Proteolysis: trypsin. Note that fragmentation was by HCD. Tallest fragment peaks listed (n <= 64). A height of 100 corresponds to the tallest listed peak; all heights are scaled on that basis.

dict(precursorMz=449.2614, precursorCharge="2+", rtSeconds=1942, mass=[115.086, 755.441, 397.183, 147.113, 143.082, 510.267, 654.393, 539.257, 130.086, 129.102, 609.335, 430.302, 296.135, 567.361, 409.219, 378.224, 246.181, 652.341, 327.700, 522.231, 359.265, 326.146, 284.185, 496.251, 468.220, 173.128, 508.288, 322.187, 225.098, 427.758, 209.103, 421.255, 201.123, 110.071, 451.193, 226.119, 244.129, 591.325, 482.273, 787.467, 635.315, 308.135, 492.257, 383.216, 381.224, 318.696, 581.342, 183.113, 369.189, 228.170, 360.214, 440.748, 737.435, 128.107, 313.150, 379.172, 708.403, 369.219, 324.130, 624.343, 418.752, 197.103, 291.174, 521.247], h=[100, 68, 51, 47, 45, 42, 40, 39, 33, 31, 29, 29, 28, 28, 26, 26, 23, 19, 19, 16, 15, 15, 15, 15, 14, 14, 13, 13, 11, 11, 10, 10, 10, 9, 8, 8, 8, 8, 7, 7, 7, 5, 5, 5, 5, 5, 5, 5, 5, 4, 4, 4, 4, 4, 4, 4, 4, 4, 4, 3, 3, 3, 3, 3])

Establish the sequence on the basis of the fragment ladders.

Precursor at m/z 449.2614 and 2+, hence neutral mass 896.508 Da.

Start at 19.018 (water plus a proton) and follow the y series from the C-terminus:
y1 147.113: +128.095 = K
y2 246.181: +99.068 = V
y3 359.265: +113.084 = L/I
y4 430.302: +71.037 = A
y5 567.361: +137.059 = H
y6 654.393: +87.032 = S
y7 755.441: +101.048 = T
How far from the last y ion to MH+? 142.07 = a gap consistent with A + A

b ladder, starting at 1.007 for a proton, read from the N-terminus:
b 143.082: +142.075 = a gap consistent with A + A
b 244.129: +101.047 = T
b 468.220: +224.091 = possibly H + S (order not shown)
b 539.257: +71.037 = A
b 652.341: +113.084 = L/I
Final b -> MH+ less water: 227.16 = possibly K + V (order not shown)

So far the sequence reads <gap 142.075>TSHALVK, with masses in place of the unread parts. Read L as L or I.

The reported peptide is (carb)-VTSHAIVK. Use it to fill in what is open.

142.075: (carb)-V, 142.074 by calculation
The peptide's calculated mass is 896.508 Da.

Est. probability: 0.99
Fragment ions: 110.071 is Imm-H, 115.086 is a1, 129.102 is y1-18, 130.086 is y1-17, 143.082 is b1, 147.113 is y1, 197.103 is SH-28 internal, 209.103 is HA internal, 225.098 is SH internal, 226.119 is b2-18, 228.170 is y2-18, 244.129 is b2, 246.181 is y2, 284.185 is y5^2+, 296.135 is SHA internal, 308.135 is TSH-18 internal, 313.150 is b3-18, 318.696 is y6-18^2+, 322.187 is HAI internal, 326.146 is TSH internal, 327.700 is y6^2+, 359.265 is y3, 369.219 is y7-18^2+, 378.224 is y7^2+, 397.183 is TSHA internal, 409.219 is SHAI internal, 421.255 is HAIV internal, 430.302 is y4, 440.748 is prec-17^2+, 468.220 is b4, 521.247 is b5-18, 539.257 is b5, 567.361 is y5, 624.343 is a6, 652.341 is b6, 654.393 is y6, 737.435 is y7-18, 755.441 is y7